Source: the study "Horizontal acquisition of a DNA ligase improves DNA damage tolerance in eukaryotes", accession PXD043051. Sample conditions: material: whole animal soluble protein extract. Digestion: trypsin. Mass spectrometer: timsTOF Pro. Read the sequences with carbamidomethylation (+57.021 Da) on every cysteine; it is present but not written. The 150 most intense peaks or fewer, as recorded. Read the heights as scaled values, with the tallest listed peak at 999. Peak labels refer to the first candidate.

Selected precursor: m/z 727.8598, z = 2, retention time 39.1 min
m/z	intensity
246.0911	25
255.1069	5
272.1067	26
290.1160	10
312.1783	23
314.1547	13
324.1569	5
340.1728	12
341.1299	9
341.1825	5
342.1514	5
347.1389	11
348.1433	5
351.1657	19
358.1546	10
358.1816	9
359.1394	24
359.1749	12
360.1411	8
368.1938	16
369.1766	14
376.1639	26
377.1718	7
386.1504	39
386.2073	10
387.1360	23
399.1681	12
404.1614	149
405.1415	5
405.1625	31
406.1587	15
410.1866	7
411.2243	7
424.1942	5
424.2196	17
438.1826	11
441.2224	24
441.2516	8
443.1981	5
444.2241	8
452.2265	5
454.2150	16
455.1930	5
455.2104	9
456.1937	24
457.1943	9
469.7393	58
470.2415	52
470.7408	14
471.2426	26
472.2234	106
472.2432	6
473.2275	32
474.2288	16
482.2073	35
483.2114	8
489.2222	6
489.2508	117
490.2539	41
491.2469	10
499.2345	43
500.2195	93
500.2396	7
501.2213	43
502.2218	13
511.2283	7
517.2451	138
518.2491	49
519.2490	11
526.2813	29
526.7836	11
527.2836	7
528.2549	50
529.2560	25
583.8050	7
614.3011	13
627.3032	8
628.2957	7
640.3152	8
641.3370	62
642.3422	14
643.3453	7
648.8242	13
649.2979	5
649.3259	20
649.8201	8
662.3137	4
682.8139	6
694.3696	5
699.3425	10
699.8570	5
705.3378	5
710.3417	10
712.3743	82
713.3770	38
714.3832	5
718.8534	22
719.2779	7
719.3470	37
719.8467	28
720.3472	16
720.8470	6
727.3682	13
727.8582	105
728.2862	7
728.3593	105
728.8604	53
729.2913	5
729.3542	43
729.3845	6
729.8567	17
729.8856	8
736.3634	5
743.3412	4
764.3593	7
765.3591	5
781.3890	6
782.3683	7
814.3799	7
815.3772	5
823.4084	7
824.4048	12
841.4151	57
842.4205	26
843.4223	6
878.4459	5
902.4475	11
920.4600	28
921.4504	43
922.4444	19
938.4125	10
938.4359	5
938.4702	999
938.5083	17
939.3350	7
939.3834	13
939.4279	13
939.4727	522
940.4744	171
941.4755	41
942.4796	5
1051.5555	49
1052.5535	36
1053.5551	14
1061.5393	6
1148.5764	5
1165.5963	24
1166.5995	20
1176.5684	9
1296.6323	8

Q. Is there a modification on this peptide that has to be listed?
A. No, there is none to report.

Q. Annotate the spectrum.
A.
y2 312.1783
y3 441.2224
y4 528.2549
y5 641.3370
y6 712.3743
y7 841.4151
y8 938.4702
y8 2+ 469.7393
y9 1051.5555
y9 2+ 526.2813
y10 1165.5963
y11 1296.6323
y11 2+ 648.8242
y12 2+ 699.3425
b3 290.1160
b4 404.1614
b5 517.2451
b6 614.3011
b7 743.3412
b8 814.3799
y3-NH3 424.1942
y4-NH3 511.2283
y6-H2O 694.3696
y7-H2O 823.4084
y8-H2O 920.4600
y8-NH3 921.4504
y10-NH3 1148.5764
y11-NH3 2+ 640.3152
b3-H2O 272.1067
b4-H2O 386.1504
b4-NH3 387.1360
b5-H2O 499.2345
b5-NH3 500.2195
a4 376.1639
a5 489.2508
prec-H2O 2+ 718.8534
prec-NH3 2+ 719.3470
prec 2+ 727.8582
int(MN) 246.0911
int(TMN) 347.1389
int(MNI) 359.1749
int(IPEA) 411.2243
int(PEALSE) 627.3032
int(TMN) 13C 348.1433
b4 13C 405.1625
y8 2+ 13C 470.2415
y8 2+ 13C2 470.7408
a5 13C 490.2539
b5-H2O 13C 500.2396
b5-NH3 13C 501.2213
b5-NH3 13C2 502.2218
b5 13C 518.2491
b5 13C2 519.2490
y9 2+ 13C 526.7836
y9 2+ 13C2 527.2836
y4 13C 529.2560
y5 13C 642.3422
y5 13C2 643.3453
y11 2+ 13C 649.3259
y6 13C 713.3770
y6 13C2 714.3832
prec-NH3 2+ 13C 719.8467
prec-NH3 2+ 13C2 720.3472
prec-NH3 2+ 13C3 720.8470
prec 2+ 13C 728.3593
prec 2+ 13C2 728.8604
b8 13C 815.3772
y7 13C 842.4205
y7 13C2 843.4223
y9 13C 1052.5535
y9 13C2 1053.5551
y10 13C 1166.5995

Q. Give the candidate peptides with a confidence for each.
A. GTMNIPEALSEHR
Estimated probability: 99%
Close rivals: none in contention

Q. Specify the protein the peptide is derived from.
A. Glycine cleavage system P protein (JYZ213_LOCUS16577, A0A814HLX1, Adineta steineri), residues 89 to 101 (shared; other genes: 5).

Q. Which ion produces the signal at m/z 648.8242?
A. m/z 648.8242 corresponds to y11 2+, i.e. the last 11 residues (MNIPEALSEHR), charge 2+.

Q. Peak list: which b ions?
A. b3, b4, b5, b6, b7 and b8.

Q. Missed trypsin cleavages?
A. Zero missed sites.